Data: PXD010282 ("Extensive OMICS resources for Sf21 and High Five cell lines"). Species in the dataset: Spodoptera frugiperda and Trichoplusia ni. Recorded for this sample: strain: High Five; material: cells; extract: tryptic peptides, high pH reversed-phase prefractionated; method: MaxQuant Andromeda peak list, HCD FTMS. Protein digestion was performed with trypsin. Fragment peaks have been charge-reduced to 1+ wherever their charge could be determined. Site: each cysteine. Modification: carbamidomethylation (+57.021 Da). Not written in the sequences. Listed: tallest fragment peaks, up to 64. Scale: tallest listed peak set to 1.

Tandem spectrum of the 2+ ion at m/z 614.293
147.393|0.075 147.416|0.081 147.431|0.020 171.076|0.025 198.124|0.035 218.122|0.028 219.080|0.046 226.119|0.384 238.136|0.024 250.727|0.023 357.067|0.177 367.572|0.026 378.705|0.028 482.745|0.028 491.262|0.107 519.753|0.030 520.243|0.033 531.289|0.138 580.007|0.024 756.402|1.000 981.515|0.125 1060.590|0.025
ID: DMPQPQPASTR (confidence 0.90)
Chemical formula: C50H82N16O18S | Matched intensity: 76% | Measured neutral mass: 1226.571 Da
Fragment annotation: y7 (756.402); internal PQ (226.119); y5 (531.289); y9 (981.515); y9 2+ (491.262); a2 (219.080); internal PQ-CO (198.124); y9-NH3 2+ (482.745); y7 2+ (378.705)